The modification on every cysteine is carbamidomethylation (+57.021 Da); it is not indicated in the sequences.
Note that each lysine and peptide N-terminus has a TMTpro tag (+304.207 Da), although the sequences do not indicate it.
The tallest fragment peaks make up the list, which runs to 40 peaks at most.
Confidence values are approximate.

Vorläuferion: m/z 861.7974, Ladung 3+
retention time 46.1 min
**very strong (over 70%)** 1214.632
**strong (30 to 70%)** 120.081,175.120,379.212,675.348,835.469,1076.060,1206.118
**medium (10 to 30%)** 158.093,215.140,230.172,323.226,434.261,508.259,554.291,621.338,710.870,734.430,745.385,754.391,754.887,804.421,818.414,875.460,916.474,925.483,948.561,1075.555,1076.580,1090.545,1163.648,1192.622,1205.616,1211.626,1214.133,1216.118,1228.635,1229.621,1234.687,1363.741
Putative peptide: ETREETGIEASQLTIIEGFR (very high)
Mods: only the fixed ones; Theoretical neutral mass: 2582.3513 Da; Error: +7.4 ppm; Intensity explained: 63%; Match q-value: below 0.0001; Protein's organism: Mus musculus; Precursor neutral mass: 2582.370 Da
Explained peaks:
120.081  immonium F
158.093  y1-NH3
175.120  y1
215.140  int. LT
379.212  y3
434.261  b1
508.259  y4
554.291  b7(2+)
621.338  y5
675.348  b9(2+)
710.870  b10(2+)
734.430  y6
745.385  b11-H2O(2+)
754.391  b11(2+)
754.887  b11(2+)+i
818.414  b12(2+)
835.469  y7
916.474  b14-H2O(2+)
925.483  b14(2+)
948.561  y8
1075.555  y19(2+)
1076.060  y19(2+)+i
1090.545  b7-NH3
1163.648  y10
1234.687  y11
1363.741  y12

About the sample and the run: The biological material was derived from Mus musculus. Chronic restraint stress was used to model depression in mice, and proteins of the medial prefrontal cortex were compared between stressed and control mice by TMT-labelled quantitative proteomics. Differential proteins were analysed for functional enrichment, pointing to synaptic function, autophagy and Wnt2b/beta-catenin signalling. Experimental condition: material: medial prefrontal cortex. Proteins were digested with trypsin. The spectra were recorded on Orbitrap Fusion Lumos.